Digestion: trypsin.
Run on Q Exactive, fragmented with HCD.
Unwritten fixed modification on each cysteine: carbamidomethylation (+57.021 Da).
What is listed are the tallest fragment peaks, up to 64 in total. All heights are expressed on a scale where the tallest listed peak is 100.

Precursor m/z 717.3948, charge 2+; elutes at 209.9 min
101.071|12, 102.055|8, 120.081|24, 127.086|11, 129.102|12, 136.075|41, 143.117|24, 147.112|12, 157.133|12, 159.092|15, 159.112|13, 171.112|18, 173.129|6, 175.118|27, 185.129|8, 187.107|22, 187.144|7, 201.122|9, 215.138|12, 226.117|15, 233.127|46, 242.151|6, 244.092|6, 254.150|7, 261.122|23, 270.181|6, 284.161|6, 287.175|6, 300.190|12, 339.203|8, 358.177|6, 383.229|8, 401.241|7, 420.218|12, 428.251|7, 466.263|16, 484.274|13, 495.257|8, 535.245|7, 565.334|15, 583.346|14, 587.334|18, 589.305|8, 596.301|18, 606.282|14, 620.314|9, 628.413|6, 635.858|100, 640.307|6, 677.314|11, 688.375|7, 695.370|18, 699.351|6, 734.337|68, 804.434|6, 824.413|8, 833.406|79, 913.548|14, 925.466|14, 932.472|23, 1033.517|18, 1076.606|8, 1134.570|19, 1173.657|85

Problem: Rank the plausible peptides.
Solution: YPPYGIDLNLLR [near certain]

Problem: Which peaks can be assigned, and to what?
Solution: {"imm Y": 136.075, "y(1)": 175.118, "a(2)": 233.127, "b(2)": 261.122, "b(3)": 358.177, "y(10)^2+": 587.334, "y(5)": 628.413, "y(11)^2+": 635.858, "y(8)": 913.548, "y(9)": 1076.606, "y(10)": 1173.657}
Probable co-eluting peptide: SVITTVVGAADSASR, charge 2, m/z 717.38; its peaks: b(2) 187.107, b(3) 300.190, b(4) 401.241, y(4) 420.218, y(5) 535.245, y(6) 606.282, y(8) 734.337, y(9) 833.406, y(10) 932.472, y(11) 1033.517, y(12) 1134.570